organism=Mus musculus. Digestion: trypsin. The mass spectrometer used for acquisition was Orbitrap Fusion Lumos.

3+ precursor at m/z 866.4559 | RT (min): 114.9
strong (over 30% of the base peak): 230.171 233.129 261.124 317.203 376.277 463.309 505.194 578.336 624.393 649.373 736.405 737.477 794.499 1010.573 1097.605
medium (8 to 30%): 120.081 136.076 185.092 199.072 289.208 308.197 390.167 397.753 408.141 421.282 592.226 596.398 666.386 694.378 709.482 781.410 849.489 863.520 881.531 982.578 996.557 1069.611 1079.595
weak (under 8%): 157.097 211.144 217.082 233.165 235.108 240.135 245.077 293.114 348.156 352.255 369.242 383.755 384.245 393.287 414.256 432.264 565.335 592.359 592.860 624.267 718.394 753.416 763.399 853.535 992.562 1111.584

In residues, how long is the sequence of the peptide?
The peptide is 20 residues long.

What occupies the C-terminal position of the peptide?
Lysine, i.e. K.

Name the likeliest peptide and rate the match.
(tmt)-SPPLLGSESPYEDFLSADSK(tmt) (99%)

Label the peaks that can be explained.
immonium F (120.081), immonium Y (136.076), int(SP-CO) (157.097), int(SP) (185.092), int(SE-H2O) (199.072), int(PL) (211.144), int(SE) (217.082), intact tag (230.171), int(PY-CO) (233.129), int(ED) (245.077), int(PY) (261.124), a1 (289.208), int(YE) (293.114), int(PPL) (308.197), b1 (317.203), int(SPY) (348.156), y1 (376.277), int(PYE) (390.167), int(YED) (408.141), b2 (414.256), int(PPLL) (421.282), y2 (463.309), int(PYED) (505.194), int(PPLLGS) (565.335), y3 (578.336), a4 (596.398), b4 (624.393), y4 (649.373), a5 (709.482), y5-H2O (718.394), y5 (736.405), b5 (737.477), b6 (794.499), y6 (849.489), a7 (853.535), b7-H2O (863.520), b7 (881.531), a8 (982.578), b8-H2O (992.562), y7 (996.557), b8 (1010.573), a9 (1069.611), b9-H2O (1079.595), b9 (1097.605), y8 (1111.584)

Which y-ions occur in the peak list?
y1, y2, y3, y4, y5, y6, y7 and y8.